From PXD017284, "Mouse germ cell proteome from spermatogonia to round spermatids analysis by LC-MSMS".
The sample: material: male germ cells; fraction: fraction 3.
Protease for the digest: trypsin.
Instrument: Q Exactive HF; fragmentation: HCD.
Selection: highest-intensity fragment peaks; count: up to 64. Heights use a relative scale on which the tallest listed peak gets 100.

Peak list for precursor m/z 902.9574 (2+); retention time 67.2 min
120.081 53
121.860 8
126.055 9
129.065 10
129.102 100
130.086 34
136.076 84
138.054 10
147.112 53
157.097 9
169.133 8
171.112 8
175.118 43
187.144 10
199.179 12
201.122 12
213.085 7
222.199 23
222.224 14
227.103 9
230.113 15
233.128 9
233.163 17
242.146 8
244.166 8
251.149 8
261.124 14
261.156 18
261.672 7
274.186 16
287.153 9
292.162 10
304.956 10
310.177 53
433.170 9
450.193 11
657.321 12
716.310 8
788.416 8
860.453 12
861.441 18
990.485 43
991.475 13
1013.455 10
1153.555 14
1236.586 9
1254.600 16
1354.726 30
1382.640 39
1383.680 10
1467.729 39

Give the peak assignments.
129.102,y1-H2O
136.076,immonium Y
310.177,y2
120.081,immonium F
147.112,y1
990.485,b8
1382.640,b11
130.086,y1-NH3
861.441,b7
1254.600,b10
230.113,internal TQ
1153.555,b9
201.122,internal LS
287.153,b2-NH3
1236.586,b10-H2O

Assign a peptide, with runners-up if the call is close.
FRDLSIEEYTQIYK
Match confidence: 0.99